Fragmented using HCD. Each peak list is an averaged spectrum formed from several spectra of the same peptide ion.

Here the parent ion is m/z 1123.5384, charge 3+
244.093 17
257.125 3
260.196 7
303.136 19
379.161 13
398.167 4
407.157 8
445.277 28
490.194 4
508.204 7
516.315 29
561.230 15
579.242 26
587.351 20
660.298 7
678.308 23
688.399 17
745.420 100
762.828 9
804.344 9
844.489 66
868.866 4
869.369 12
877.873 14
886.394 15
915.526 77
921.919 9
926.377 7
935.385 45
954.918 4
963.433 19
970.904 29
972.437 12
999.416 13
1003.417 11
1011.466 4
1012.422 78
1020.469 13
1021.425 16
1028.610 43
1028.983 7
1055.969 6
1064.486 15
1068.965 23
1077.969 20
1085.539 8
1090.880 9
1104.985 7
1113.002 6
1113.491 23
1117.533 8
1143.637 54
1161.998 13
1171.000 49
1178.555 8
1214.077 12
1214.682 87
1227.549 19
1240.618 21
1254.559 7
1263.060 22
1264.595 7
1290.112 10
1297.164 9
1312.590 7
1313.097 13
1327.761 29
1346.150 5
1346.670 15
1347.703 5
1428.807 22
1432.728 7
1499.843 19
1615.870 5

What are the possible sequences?
DAGYTAVISH[Phospho]RSGETEDATIADLAVGTAAGQIK - confident

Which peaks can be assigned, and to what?
745.420 (y8); 1214.682 (y13); 1012.422 (b19-H2O²⁺); 915.526 (y10); 844.489 (y9); 1143.637 (y12); 1171.000 (b22²⁺); 935.385 (b17²⁺); 1028.610 (y11); 516.315 (y5); 1327.761 (y14); 970.904 (b18²⁺); 445.277 (y4); 579.242 (b6); 678.308 (b7); 1068.965 (b20-H2O²⁺); 1113.491 (b21²⁺); 1428.807 (y15); 1263.060 (b24²⁺); 587.351 (y6); 1077.969 (b20²⁺); 1227.549 (b23²⁺); 1499.843 (y16); 244.093 (b3); 688.399 (y7); 1021.425 (b19²⁺); 561.230 (b6-H2O); 1346.670 (y26²⁺ isotope); 877.873 (b16²⁺); 379.161 (a4); 1161.998 (b22-H2O²⁺); 1313.097 (b25²⁺ isotope); 804.344 (b15-H2O²⁺); 1090.880 (p-H3PO4³⁺); 762.828 (b14²⁺); 407.157 (b4); 1117.533 (p-H2O³⁺); 1254.559 (b24-NH3²⁺); 260.196 (y2); 1312.590 (b25²⁺); 660.298 (b7-H2O); 508.204 (b5); 926.377 (b17-H2O²⁺); 1104.985 (b21-NH3²⁺); 1346.150 (y26²⁺); 868.866 (b16-H2O²⁺); 490.194 (b5-H2O); 257.125 (int(AGQ))

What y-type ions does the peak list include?
y2, y4, y5, y6, y7, y8, y9, y10, y11, y12, y13, y14, y15, y16 and y26.

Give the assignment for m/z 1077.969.
m/z 1077.969 is due to b20²⁺, that is, the first 20 residues (DAGYTAVISHRSGETEDATI), charge 2+.